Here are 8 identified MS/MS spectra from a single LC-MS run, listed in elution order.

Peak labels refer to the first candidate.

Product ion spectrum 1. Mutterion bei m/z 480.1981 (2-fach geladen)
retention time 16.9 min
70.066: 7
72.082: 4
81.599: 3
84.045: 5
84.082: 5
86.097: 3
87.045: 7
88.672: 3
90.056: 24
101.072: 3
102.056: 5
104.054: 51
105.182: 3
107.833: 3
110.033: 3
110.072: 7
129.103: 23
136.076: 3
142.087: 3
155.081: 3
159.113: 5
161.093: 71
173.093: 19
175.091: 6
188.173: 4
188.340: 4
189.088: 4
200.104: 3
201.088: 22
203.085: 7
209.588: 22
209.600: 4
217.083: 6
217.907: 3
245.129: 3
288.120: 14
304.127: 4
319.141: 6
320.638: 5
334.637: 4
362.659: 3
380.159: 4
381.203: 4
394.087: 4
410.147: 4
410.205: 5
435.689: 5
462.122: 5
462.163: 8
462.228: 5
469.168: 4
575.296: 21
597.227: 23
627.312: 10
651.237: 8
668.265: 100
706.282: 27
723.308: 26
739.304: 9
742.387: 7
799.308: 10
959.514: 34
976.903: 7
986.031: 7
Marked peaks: 90.056 = y1 +A, 161.093 = y2 +A, 217.083 = b2 +SE, 469.168 = b4 +HD, 597.227 = b5 +Q, 668.265 = b6 +A, 334.637 = b6^2, 799.308 = b7 +M, 651.237 = b6-17, 189.088 = a2, 175.091 = AM-28 internal, 200.104 = QA internal, 203.085 = AM internal, 84.045 = immonium E-18, 101.072 = immonium Q, 102.056 = immonium E, 104.054 = immonium M, 110.072 = immonium H
Peptide matches:
- SEHDQAMAA (99%)
Explained intensity: 47%

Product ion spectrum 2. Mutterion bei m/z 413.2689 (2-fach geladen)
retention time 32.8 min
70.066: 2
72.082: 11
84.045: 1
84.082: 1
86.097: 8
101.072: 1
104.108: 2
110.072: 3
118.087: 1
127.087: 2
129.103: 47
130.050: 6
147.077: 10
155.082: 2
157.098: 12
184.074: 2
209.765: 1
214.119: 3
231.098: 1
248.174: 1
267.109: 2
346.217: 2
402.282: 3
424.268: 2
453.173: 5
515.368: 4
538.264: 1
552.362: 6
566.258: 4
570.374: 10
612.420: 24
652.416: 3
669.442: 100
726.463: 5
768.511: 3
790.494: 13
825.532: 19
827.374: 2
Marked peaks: 118.087 = y1 +V, 402.282 = y3 +RK, 515.368 = y4 +I, 612.420 = y5 +P, 669.442 = y6 +G, 768.511 = y7 +V, 157.098 = b2 +GV, 214.119 = b3 +G, 652.416 = y6-17, 346.217 = b7-17^2, 129.103 = a2, 825.532 = parent, 127.087 = GP-28 internal, 155.082 = GP internal, 424.268 = GPIR internal, 70.066 = immonium P, 72.082 = immonium V, 84.082 = immonium K-17, 86.097 = immonium L/I
Peptide matches:
- GVGPIRKV (99%)
Explained intensity: 76%

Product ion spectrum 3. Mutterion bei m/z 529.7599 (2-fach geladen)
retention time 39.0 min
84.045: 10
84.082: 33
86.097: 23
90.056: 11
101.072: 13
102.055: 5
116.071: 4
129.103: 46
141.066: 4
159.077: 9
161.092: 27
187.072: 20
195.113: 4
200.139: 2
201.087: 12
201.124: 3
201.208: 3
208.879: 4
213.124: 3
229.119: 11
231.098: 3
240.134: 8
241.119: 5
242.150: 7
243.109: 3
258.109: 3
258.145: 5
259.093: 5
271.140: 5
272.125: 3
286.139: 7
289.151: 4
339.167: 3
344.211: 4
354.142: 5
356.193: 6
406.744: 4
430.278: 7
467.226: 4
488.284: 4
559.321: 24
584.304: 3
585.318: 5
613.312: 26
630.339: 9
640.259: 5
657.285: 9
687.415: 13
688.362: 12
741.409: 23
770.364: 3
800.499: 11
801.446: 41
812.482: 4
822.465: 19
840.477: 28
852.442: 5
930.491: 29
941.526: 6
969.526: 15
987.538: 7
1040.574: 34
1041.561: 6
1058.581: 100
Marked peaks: 90.056 = y1 +A, 161.092 = y2 +A, 289.151 = y3 +Q, 187.072 = b2 +GE, 286.139 = b3 +V, 657.285 = b6 +EQN, 770.364 = b7 +L, 271.140 = y3-18, 272.125 = y3-17, 640.259 = b6-17, 159.077 = a2, 258.145 = a3, 84.045 = immonium E-18, 86.097 = immonium L/I, 101.072 = immonium Q, 102.055 = immonium E
Peptide matches:
- GEVEQNLQAA (99%)
Explained intensity: 20%
Likely co-fragmented peptide: EEIKALREA/2 at m/z 529.79, with 259.093 = b2, 488.284 = y4, 559.321 = y5, 687.415 = y6, 800.499 = y7

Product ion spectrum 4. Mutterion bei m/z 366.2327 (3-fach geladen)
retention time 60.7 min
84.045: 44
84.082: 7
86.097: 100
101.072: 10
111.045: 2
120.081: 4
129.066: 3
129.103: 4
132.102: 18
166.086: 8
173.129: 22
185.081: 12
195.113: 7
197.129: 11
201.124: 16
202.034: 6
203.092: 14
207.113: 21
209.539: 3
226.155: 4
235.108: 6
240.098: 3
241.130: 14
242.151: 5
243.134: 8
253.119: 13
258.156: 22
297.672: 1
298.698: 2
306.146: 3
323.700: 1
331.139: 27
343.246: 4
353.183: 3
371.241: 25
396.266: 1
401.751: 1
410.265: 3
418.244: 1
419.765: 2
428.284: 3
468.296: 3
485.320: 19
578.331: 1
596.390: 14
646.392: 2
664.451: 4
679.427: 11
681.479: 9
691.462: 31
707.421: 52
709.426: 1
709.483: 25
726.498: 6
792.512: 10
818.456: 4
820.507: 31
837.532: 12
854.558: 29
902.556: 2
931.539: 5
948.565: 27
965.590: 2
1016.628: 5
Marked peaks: 132.102 = y1 +L, 258.156 = b2 +TR, 371.241 = b3 +I, 468.296 = b4 +P, 596.390 = b5 +K, 298.698 = b5^2, 837.532 = b7 +IQ, 965.590 = b8 +Q, 242.151 = y2-18, 243.134 = y2-17, 709.426 = y6-17, 241.130 = b2-17, 691.462 = b6-18, 820.507 = b7-17, 410.265 = b7-18^2, 948.565 = b8-17, 343.246 = a3, 226.155 = PK internal, 84.045 = immonium Q-17, 84.082 = immonium K-17, 86.097 = immonium L/I, 101.072 = immonium Q
Peptide matches:
- TRIPKIQQL (99%)
Explained intensity: 50%

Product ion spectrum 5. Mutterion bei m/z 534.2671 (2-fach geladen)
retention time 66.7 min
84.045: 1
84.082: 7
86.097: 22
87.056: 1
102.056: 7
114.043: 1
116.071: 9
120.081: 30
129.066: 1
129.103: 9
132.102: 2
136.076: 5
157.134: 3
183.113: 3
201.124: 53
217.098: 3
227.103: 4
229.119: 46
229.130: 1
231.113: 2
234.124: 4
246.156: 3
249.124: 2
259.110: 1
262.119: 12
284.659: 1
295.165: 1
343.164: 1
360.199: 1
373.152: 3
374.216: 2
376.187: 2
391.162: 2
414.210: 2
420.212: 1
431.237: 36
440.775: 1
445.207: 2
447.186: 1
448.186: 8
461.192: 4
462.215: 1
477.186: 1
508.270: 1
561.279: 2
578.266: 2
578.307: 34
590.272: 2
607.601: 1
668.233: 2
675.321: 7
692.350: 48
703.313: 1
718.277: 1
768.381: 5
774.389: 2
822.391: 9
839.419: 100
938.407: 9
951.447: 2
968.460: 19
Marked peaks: 246.156 = y2 +RA, 374.216 = y3 +Q, 431.237 = y4 +G, 578.307 = y5 +F, 692.350 = y6 +N, 839.419 = y7 +F, 420.212 = y7^2, 968.460 = y8 +E, 229.119 = b2 +VE, 376.187 = b3 +F, 229.130 = y2-17, 414.210 = y4-17, 561.279 = y5-17, 675.321 = y6-17, 201.124 = a2, 234.124 = FN-28 internal, 262.119 = FN internal, 373.152 = EFN-18 internal, 391.162 = EFN internal, 84.045 = immonium E-18, 87.056 = immonium N, 102.056 = immonium E, 120.081 = immonium F
Peptide matches:
- VEFNFGQRA (99%)
Explained intensity: 76%

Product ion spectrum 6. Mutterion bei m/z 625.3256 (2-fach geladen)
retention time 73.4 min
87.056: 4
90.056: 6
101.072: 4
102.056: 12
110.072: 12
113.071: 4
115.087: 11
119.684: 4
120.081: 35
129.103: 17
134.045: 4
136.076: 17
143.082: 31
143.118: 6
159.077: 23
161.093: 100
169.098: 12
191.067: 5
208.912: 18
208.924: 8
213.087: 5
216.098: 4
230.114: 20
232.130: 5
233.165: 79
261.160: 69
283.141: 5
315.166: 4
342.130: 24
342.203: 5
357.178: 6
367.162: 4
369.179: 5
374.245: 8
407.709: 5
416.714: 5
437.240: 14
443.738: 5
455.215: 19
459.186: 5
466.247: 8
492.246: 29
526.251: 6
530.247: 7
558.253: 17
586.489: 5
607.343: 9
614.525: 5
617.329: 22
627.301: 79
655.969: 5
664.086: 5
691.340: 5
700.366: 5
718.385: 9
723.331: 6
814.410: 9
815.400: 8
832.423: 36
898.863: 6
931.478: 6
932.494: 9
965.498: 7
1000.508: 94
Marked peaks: 90.056 = y1 +A, 161.093 = y2 +A, 232.130 = y3 +A, 261.160 = b2 +FI, 374.245 = b3 +L, 617.329 = b5 +DQ, 718.385 = b6 +T, 832.423 = b7 +N, 143.082 = y2-18, 700.366 = b6-18, 814.410 = b7-18, 815.400 = b7-17, 1000.508 = b9-18, 233.165 = a2, 159.077 = SA internal, 216.098 = TN internal, 230.114 = QT internal, 315.166 = TNV internal, 342.203 = ILD internal, 357.178 = LDQ internal, 459.186 = DQTN internal, 87.056 = immonium N, 101.072 = immonium Q, 120.081 = immonium F
Peptide matches:
- FILDQTNVSAAA (99%)
Explained intensity: 58%

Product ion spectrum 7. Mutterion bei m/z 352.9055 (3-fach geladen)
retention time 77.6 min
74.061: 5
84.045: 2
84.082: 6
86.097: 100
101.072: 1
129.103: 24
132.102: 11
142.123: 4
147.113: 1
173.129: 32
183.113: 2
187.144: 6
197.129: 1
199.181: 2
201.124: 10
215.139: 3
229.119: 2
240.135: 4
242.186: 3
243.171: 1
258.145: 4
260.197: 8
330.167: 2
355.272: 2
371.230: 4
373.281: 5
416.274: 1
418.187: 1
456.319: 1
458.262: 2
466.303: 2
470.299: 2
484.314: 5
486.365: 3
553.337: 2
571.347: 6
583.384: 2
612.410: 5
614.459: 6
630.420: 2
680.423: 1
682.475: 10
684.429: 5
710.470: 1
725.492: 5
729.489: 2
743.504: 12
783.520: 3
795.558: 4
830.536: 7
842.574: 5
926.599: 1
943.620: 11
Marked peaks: 132.102 = y1 +I, 260.197 = y2 +K, 373.281 = y3 +I, 187.144 = y3^2, 486.365 = y4 +I, 614.459 = y5 +K, 743.504 = y6 +E, 842.574 = y7 +V, 943.620 = y8 +T, 215.139 = b2 +IT, 571.347 = b5 +VEK, 684.429 = b6 +I, 242.186 = y2-18, 243.171 = y2-17, 355.272 = y3-18, 725.492 = y6-18, 926.599 = y8-17, 197.129 = b2-18, 553.337 = b5-18, 173.129 = TV-28 internal, 183.113 = TV-18 internal, 201.124 = TV internal, 229.119 = VE internal, 240.135 = EK-18 internal, 258.145 = EK internal, 330.167 = TVE internal, 371.230 = EKI internal, 458.262 = TVEK internal, 470.299 = VEKI internal, 484.314 = EKII internal, 74.061 = immonium T, 84.045 = immonium E-18, 84.082 = immonium K-17, 86.097 = immonium L/I
Peptide matches:
- ITVEKIIKI (99%)
Explained intensity: 79%

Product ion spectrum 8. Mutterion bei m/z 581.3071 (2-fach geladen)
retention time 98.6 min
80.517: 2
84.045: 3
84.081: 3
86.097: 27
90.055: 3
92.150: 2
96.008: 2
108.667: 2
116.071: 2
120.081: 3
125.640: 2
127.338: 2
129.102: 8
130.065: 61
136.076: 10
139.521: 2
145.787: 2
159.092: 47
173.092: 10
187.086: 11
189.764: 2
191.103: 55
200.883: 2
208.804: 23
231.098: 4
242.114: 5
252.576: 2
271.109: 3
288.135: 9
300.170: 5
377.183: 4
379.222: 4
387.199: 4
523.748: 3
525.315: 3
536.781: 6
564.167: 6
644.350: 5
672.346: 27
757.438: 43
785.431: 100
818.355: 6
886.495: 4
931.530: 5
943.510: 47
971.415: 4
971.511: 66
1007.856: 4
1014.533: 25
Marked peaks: 90.055 = y1 +A, 191.103 = y2 +T, 377.183 = y3 +W, 231.098 = b2 +TE, 387.199 = b3 +R, 672.346 = b5 +VW, 785.431 = b6 +L, 971.511 = b7 +W, 536.781 = b8^2 +T, 173.092 = y2-18, 644.350 = a5, 757.438 = a6, 943.510 = a7, 288.135 = WT internal, 300.170 = WL internal, 84.045 = immonium E-18, 86.097 = immonium L/I, 159.092 = immonium W
Peptide matches:
- TERVWLWTA (99%)
Explained intensity: 68%

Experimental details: In terms of species, the sample is from Homo sapiens. Conditions of this sample: material: ovarian tumor tissue; clinical group: high-grade serous ovarian carcinoma; extract: MHC class I immunoprecipitated peptides (W6/32). No protease step here; the peptides were measured undigested. Mass spectrometer used: Q Exactive HF.